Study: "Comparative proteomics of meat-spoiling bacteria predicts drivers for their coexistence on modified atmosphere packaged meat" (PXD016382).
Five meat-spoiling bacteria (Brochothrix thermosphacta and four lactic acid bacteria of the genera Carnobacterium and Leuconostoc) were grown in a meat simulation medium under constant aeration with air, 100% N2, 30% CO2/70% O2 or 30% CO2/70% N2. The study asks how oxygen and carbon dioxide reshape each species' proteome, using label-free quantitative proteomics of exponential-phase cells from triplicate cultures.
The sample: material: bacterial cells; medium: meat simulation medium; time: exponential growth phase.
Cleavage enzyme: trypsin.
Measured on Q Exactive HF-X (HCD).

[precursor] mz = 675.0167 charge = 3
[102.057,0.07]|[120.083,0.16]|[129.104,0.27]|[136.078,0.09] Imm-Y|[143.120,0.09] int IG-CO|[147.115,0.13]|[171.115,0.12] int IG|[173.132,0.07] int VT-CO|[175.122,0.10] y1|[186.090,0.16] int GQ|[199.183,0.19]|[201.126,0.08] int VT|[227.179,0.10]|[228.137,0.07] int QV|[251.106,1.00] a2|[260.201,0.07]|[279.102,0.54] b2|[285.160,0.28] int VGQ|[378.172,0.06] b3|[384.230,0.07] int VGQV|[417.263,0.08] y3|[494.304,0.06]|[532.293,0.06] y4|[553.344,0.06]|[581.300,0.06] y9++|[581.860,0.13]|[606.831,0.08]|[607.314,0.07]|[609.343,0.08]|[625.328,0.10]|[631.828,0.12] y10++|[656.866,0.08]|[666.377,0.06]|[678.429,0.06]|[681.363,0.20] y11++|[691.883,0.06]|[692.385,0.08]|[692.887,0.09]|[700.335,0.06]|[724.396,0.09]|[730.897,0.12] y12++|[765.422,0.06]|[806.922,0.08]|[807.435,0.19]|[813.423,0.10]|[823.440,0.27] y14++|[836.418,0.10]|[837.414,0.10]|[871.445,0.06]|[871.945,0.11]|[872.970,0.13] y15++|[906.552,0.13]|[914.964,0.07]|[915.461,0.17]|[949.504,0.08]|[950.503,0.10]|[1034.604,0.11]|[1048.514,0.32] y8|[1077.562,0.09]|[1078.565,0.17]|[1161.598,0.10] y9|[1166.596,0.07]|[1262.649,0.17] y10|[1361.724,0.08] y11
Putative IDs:
1. DYVGQVVTIGC(cam)WLDNKR (firm, 99%)
Mods: carbamidomethylation on C11
Chemical formula: C89H139N25O27S
Monoisotopic mass: 2021.9993 Da
Neutral mass: 2022.028 Da
Order not fixed by the main ion series: D1-Y2, G4-Q5, G10-L13, N15-K16